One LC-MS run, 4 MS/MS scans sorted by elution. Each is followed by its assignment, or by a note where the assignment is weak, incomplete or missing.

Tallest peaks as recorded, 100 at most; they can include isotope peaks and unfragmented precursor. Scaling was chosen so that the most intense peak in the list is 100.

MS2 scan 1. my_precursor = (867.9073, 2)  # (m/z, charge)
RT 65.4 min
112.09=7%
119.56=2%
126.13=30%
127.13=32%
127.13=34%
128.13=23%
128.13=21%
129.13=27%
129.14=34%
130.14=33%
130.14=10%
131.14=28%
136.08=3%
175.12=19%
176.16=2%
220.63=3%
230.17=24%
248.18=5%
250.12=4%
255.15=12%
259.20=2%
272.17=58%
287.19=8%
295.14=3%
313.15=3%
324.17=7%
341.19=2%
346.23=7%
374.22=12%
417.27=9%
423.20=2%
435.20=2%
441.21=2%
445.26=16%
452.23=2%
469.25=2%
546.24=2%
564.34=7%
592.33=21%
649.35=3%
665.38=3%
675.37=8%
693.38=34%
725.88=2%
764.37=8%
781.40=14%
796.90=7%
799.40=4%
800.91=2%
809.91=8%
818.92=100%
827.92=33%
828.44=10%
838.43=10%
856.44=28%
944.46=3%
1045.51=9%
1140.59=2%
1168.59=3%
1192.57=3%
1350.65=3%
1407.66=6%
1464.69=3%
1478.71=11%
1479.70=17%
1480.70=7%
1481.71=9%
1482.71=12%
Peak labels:
175.12,y1 +R
272.17,y2 +P
287.19,b1 +(tmt)-G
374.22,b2 +S
445.26,b3 +A
592.33,b4 +F
693.38,b5 +T
856.44,b6 +Y
1168.59,b9 +PSQ
255.15,y2-NH3
341.19,y3-H3PO4
469.25,y4-H3PO4
781.40,y7-H3PO4
944.46,y8-H3PO4
1045.51,y9-H3PO4
1192.57,y10-H3PO4
1350.65,y12-H3PO4
675.37,b5-H2O
838.43,b6-H2O
259.20,a1
346.23,a2
417.27,a3
564.34,a4
665.38,a5
828.44,a6
1140.59,a9
818.92,p-H3PO4++
295.14,int(PSQ-H2O)
313.15,int(PSQ)
441.21,int(PSQQ)
112.09,Imm-R-NH3
136.08,Imm-Y
230.17,intact tag
126.13,reporter ion
127.13,reporter ion
127.13,reporter ion
128.13,reporter ion
128.13,reporter ion
129.13,reporter ion
129.14,reporter ion
130.14,reporter ion
130.14,reporter ion
131.14,reporter ion
Peptide call: (tmt)-GSAFTYPSQQS(ph)PR [99%]

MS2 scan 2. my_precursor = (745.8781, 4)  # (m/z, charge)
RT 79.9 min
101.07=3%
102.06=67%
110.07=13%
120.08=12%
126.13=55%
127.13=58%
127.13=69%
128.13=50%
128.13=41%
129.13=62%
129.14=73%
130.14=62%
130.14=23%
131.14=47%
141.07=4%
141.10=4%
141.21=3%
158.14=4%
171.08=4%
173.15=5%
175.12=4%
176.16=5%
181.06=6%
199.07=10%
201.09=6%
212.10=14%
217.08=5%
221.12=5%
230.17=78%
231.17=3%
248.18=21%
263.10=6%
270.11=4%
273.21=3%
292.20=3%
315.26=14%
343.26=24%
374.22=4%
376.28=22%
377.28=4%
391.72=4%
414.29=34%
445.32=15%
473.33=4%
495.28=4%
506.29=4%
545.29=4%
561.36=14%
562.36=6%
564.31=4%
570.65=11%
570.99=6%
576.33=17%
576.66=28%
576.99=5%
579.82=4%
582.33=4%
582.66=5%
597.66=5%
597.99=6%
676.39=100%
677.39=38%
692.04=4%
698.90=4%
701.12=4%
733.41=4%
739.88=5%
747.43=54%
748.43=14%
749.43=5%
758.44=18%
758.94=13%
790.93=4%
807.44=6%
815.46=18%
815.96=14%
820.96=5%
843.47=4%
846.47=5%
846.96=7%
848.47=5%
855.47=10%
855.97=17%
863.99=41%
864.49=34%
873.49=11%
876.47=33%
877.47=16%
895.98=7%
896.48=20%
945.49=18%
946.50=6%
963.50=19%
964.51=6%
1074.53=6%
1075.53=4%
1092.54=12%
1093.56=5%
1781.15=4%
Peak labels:
376.28,y1 +K(tmt)
445.32,y3++ +K(tmt)R
698.90,y8++
343.26,b1 +(tmt)-I
414.29,b2 +A
561.36,b3 +F
676.39,b4 +D
876.47,b6 +AE
963.50,b7 +S
1092.54,b8 +E
733.41,y9-H3PO4++
895.98,y12-H3PO4++
945.49,b7-H2O
1074.53,b8-H2O
315.26,a1
848.47,a6
102.06,Imm-E
120.08,Imm-F
230.17,intact tag
126.13,reporter ion
127.13,reporter ion
127.13,reporter ion
128.13,reporter ion
128.13,reporter ion
129.13,reporter ion
129.14,reporter ion
130.14,reporter ion
130.14,reporter ion
131.14,reporter ion
231.17,intact tag isotope
377.28,y1 isotope
562.36,b3 isotope
677.39,b4 isotope
877.47,b6 isotope
946.50,b7-H2O isotope
964.51,b7 isotope
1075.53,b8-H2O isotope
Peptide call: (tmt)-IAFDAESEPNNS(ph)SGSM(ox)EK(tmt)RK(tmt) [70%]; (tmt)-IAFDAESEPNNSS(ph)GSM(ox)EK(tmt)RK(tmt) [15%]; (tmt)-IAFDAESEPNNSSGS(ph)M(ox)EK(tmt)RK(tmt) [10%]

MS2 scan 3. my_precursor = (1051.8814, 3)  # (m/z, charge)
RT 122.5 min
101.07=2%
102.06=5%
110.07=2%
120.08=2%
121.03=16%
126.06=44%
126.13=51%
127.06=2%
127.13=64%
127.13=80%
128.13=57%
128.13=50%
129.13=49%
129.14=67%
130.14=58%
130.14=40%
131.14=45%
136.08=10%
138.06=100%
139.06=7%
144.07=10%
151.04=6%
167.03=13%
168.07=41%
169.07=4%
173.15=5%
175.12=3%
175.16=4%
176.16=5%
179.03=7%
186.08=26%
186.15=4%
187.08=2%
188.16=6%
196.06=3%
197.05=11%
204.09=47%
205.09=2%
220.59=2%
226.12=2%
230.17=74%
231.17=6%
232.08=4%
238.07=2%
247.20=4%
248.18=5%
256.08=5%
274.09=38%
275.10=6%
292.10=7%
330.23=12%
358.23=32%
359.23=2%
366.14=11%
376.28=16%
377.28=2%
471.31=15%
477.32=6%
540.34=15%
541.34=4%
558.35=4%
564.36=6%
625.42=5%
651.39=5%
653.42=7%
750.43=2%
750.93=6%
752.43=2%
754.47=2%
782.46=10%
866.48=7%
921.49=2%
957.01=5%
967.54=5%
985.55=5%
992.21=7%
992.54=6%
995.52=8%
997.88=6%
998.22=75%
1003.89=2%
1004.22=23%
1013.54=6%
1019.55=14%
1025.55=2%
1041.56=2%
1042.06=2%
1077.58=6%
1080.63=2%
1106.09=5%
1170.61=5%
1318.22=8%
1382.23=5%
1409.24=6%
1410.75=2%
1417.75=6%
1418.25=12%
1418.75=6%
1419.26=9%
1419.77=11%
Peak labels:
376.28,y1 +K(tmt)
477.32,y2 +T
564.36,y3 +S
651.39,y4 +S
752.43,y5 +T
866.48,y6 +N
995.52,y7 +E
750.43,y9++ +FK(tmt)
358.23,b1 +(tmt)-Q
471.31,b2 +L
540.34,b3-H3PO4
653.42,b4-H3PO4
782.46,b5-H3PO4
967.54,b8-H3PO4
1080.63,b9-H3PO4
330.23,a1
101.07,Imm-Q
102.06,Imm-E
120.08,Imm-F
230.17,intact tag
126.13,reporter ion
127.13,reporter ion
127.13,reporter ion
128.13,reporter ion
128.13,reporter ion
129.13,reporter ion
129.14,reporter ion
130.14,reporter ion
130.14,reporter ion
131.14,reporter ion
231.17,intact tag isotope
359.23,b1 isotope
377.28,y1 isotope
541.34,b3-H3PO4 isotope
Peptide call: (tmt)-QLS(ph)LEGAGLAM(ox)EEFK(tmt)ENTSSTK(tmt) [99%]

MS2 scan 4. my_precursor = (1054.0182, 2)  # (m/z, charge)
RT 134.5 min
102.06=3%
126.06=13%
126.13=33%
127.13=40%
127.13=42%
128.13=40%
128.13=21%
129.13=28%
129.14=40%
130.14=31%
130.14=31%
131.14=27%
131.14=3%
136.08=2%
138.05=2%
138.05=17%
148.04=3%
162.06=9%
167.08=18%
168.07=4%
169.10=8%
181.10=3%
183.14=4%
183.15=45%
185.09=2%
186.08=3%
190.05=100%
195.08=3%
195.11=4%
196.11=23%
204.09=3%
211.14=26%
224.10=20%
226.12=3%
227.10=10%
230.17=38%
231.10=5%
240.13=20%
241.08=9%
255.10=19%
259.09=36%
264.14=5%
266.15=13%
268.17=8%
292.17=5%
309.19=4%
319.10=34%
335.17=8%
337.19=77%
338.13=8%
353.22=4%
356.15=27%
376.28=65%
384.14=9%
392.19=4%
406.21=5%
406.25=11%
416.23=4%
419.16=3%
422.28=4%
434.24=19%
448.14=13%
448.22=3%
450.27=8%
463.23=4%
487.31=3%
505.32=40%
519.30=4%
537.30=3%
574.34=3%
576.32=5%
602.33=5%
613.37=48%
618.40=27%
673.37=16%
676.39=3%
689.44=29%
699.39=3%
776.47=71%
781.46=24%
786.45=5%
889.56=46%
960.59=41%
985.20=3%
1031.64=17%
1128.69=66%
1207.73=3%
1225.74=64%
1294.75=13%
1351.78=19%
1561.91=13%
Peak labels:
376.28,y1 +K(tmt)
505.32,y2 +E
618.40,y3 +L
689.44,y4 +A
776.47,y5 +S
889.56,y6 +L
960.59,y7 +A
1031.64,y8 +A
1128.69,y9 +P
1225.74,y10 +P
613.37,y10++
190.05,b1 +(ac)-M(ox)
319.10,b2 +E
448.14,b3 +E
487.31,y2-H2O
1207.73,y10-H2O
1294.75,y11-H3PO4
1351.78,y12-H3PO4
676.39,y12-H3PO4++
1561.91,y14-H3PO4
781.46,y14-H3PO4++
255.10,b2-CH4SO
384.14,b3-CH4SO
162.06,a1
169.10,int(PA)
183.15,int(PL-CO)
195.11,int(PP)
211.14,int(PL)
227.10,int(EP)
231.10,int(EE-CO)
240.13,int(PAA)
241.08,int(EE-H2O)
259.09,int(EE)
266.15,int(PPA)
268.17,int(PLG)
337.19,int(PPAA)
338.13,int(EEP-H2O)
353.22,int(PAAL)
356.15,int(EEP)
450.27,int(PPAAL)
537.30,int(PPAALS)
102.06,Imm-E
230.17,intact tag
126.13,reporter ion
127.13,reporter ion
127.13,reporter ion
128.13,reporter ion
128.13,reporter ion
129.13,reporter ion
129.14,reporter ion
130.14,reporter ion
130.14,reporter ion
131.14,reporter ion
131.14,reporter ion
Peptide call: (ac)-M(ox)EEPLGS(ph)PPAALSALEK(tmt) [99%]

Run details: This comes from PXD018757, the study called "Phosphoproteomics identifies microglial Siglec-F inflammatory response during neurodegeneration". In terms of species, the sample is from Mus musculus. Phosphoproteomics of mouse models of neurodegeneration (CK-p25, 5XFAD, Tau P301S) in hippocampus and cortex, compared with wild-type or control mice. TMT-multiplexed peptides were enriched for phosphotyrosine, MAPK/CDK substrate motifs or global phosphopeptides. Conditions of this sample: method: TMT labelled, phosphopeptide enrichment, LC-MS/MS. Proteins were proteolysed with trypsin. The technique used to fragment the peptides was HCD.